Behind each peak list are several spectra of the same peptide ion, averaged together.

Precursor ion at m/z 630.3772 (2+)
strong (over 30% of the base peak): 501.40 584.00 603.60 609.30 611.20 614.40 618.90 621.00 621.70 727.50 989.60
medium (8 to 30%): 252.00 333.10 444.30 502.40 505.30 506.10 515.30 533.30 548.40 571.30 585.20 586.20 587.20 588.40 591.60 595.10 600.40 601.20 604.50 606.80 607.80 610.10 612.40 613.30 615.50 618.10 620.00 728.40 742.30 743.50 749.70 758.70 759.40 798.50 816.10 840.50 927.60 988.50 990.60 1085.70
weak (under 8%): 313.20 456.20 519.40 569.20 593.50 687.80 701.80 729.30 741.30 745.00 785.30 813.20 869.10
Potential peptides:
  FGQSIILGGLVR - very high
Mods: none
Chemical formula: C58H98N16O15
Share of listed intensity explained: 42%
Cleavages seen: 7 of 11
Protein: Uncharacterized protein C2F7.09c (SPAC2F7.09c, Q09700)
Residues: 320-331
Assignments: 333.10 is b3, 444.30 is y4, 501.40 is y5, 502.40 is y5 iso1, 505.30 is a5, 515.30 is b5-H2O, 519.40 is y10-H2O^2, 533.30 is b5, 614.40 is y6, 615.50 is y6 iso1, 621.70 is parent-H2O^2, 727.50 is y7, 728.40 is y7 iso1, 741.30 is b7-H2O, 759.40 is b7, 798.50 is b8-H2O, 840.50 is y8, 927.60 is y9, 1085.70 is b11

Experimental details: organism=Schizosaccharomyces pombe. Peptides were fragmented with CID. Fragments were measured at unit resolution, so match them within 0.5 m/z.